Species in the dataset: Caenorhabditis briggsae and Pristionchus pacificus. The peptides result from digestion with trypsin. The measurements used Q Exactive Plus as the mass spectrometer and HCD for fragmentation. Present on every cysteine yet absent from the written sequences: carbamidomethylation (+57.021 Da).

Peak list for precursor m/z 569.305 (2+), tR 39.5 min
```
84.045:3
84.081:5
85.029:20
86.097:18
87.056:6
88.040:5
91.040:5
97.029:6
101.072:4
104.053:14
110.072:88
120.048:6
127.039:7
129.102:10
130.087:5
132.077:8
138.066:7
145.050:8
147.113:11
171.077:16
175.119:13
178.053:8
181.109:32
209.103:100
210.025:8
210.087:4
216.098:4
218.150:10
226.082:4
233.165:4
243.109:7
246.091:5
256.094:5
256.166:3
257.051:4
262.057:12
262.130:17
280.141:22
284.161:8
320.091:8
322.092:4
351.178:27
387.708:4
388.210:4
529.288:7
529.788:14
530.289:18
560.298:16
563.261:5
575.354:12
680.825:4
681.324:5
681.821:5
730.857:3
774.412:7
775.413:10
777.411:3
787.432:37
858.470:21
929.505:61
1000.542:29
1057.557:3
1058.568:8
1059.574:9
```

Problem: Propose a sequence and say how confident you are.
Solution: HAAAPDLTSVR, probability 0.99

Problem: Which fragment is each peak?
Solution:
mz,ion
86.097,immonium L/I
88.040,immonium D
110.072,immonium H
175.119,y1
181.109,a2
209.103,b2
262.130,b3-H2O
280.141,b3
351.178,b4
560.298,prec-H2O 2+
563.261,b6
575.354,y5
787.432,y7
858.470,y8
929.505,y9
1000.542,y10

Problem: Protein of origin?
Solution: long-chain-fatty-acid--CoA ligase (WBGene00281865, A0A8R1UY17, Pristionchus pacificus), residues 252 to 262.

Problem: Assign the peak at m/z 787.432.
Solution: Ion y7 is the peak at m/z 787.432: the last 7 residues (PDLTSVR), charge 1+.

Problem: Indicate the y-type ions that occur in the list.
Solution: y1, y5, y7, y8, y9 and y10.

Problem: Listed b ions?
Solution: b2, b3, b4 and b6.